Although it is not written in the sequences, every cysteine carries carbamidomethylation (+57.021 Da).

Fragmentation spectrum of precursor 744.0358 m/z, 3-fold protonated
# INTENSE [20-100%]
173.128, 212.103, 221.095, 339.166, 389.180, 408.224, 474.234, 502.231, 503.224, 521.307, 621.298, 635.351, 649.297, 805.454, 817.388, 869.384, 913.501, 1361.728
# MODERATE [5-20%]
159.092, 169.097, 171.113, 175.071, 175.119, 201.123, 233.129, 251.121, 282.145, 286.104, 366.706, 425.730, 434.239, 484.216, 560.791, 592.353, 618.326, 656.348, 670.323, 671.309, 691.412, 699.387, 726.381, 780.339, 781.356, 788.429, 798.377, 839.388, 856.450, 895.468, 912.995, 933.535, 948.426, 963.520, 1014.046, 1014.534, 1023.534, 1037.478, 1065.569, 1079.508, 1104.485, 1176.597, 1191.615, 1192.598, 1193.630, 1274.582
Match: AVPNPVINPYQPAPPSGYFMA
Match confidence: 90%
Also possible: none close
PTMs: none | Molecular formula: C105H152N24O28S | Share of listed intensity explained: 51% | Bond coverage: 7 of 20 | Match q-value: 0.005 | Observed mass: 2229.086 Da
Fragment assignments: 221.095 = y2 +MA; 869.384 = y8; 1037.478 = y10 +PA; 171.113 = b2 +AV; 691.412 = b7; 805.454 = b8 +N; 1065.569 = b10 +PY; 1193.630 = b11 +Q; 1361.728 = b13 +PA; 788.429 = b8-NH3; 1176.597 = b11-NH3; 282.145 = int PPS; 339.166 = int PPSG; 389.180 = int PYQ; 408.224 = int VPNP; 502.231 = int PPSGY; 503.224 = int NPYQ; 521.307 = int PNPVI; 635.351 = int PNPVIN; 649.297 = int PPSGYF

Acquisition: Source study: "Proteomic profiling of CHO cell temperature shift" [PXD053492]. Taxonomy: Cricetulus griseus. The sample: strain: CHO-K1 (monoclonal antibody producing); material: cells; medium: SFM-II; treatment: 37 °C (no shift). Protease for the digest: trypsin. The mass spectrometer used was Orbitrap Eclipse, with HCD as the fragmentation method.